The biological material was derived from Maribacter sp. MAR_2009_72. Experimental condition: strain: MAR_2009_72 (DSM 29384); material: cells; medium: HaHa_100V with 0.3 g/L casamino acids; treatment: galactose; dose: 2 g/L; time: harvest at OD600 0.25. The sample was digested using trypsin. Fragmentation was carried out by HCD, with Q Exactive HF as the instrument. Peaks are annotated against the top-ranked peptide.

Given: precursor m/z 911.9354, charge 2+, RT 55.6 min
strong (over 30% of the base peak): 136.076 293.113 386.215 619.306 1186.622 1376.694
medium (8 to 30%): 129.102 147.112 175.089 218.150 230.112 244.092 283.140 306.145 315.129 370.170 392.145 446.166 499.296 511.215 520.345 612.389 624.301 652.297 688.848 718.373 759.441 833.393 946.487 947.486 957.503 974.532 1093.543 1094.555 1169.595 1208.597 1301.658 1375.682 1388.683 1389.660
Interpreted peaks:
230.112  y2 +PN
386.215  y3 +R
499.296  y4 +I
612.389  y5 +L
759.441  y6 +F
974.532  y8 +NT
1186.622  y10 +PD
1301.658  y11 +D
1388.683  y12 +S
306.145  b3 +AAY
957.503  y8-NH3
1169.595  y10-NH3
136.076  Y immonium
Candidates, best first:
  AAYESDPDNTFLIRPN: 99%
Error: +1.6 ppm | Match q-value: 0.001 | Residues the ladder does not order: A1-Y3, P7-D8, N9-T10, P15-N16